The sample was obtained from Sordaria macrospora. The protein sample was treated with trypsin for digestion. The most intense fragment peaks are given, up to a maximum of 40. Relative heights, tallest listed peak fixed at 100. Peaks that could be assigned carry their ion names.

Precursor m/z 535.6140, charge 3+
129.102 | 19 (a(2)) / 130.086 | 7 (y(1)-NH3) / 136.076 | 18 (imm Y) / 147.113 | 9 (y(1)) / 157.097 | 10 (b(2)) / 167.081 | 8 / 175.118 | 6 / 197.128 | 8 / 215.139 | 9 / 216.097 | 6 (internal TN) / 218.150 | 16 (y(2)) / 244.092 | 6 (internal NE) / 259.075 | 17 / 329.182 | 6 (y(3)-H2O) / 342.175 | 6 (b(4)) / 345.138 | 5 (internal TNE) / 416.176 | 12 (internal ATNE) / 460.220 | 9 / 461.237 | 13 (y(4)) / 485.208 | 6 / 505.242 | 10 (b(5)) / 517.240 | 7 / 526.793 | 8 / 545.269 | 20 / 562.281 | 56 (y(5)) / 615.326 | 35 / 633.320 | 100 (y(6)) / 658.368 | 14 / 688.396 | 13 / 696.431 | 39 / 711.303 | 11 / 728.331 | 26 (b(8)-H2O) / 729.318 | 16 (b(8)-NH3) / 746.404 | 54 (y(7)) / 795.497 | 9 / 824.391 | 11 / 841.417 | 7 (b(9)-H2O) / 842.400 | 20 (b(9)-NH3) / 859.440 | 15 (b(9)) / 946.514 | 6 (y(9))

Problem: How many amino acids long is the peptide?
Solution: 16 residues in total.

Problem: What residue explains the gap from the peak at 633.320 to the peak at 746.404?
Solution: The two peaks differ by 113.084; this matches leucine or isoleucine (L/I), residue mass 113.084.

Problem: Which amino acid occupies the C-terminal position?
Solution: The residue is lysine (K).

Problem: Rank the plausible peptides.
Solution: {"VGANYGPSLLATNEAK": 0.99}